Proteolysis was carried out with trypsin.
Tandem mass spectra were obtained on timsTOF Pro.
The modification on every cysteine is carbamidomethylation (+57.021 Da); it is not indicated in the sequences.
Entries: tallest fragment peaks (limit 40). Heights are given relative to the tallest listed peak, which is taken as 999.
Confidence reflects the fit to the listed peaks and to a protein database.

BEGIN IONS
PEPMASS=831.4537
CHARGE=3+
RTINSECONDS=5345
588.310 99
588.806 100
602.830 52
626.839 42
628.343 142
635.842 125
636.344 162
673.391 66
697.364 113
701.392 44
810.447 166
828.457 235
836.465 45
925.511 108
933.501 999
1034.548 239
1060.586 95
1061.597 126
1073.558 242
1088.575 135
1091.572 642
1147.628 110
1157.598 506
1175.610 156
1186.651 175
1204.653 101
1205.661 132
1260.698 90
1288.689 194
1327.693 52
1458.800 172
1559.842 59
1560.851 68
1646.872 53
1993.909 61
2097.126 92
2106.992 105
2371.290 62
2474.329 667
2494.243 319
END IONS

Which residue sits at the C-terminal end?
K = lysine.

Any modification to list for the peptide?
No, none to report.

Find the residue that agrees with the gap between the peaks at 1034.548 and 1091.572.
A gap of 57.024 fits glycine (G), residue mass 57.021.

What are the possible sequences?
LTYHISLPYSILGTPYVENAIK, 99%

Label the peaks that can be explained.
933.501 = y(8), 1091.572 = y(10), 1157.598 = b(10)-H2O, 1073.558 = y(10)-H2O, 1034.548 = y(9), 828.457 = b(7), 1288.689 = b(11), 1186.651 = y(11)-H2O, 1458.800 = b(13), 810.447 = b(7)-H2O, 636.344 = b(11)-H2O²⁺ isotope, 1175.610 = b(10), 628.343 = b(5), 1088.575 = b(9), 1205.661 = y(11) isotope, 1061.597 = a(9) isotope, 635.842 = b(11)-H2O²⁺, 697.364 = b(6)-H2O, 925.511 = b(8), 1204.653 = y(11), 588.806 = b(10)²⁺ isotope, 588.310 = b(10)²⁺, 1060.586 = a(9), 2097.126 = y(19)-H2O, 1260.698 = a(11), 1560.851 = b(14) isotope, 673.391 = y(6), 1559.842 = b(14), 1646.872 = y(15)-H2O, 602.830 = y(11)²⁺, 701.392 = b(12)²⁺

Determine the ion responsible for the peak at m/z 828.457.
What appears at m/z 828.457 is b(7), namely the first 7 residues (LTYHISL), charge 1+.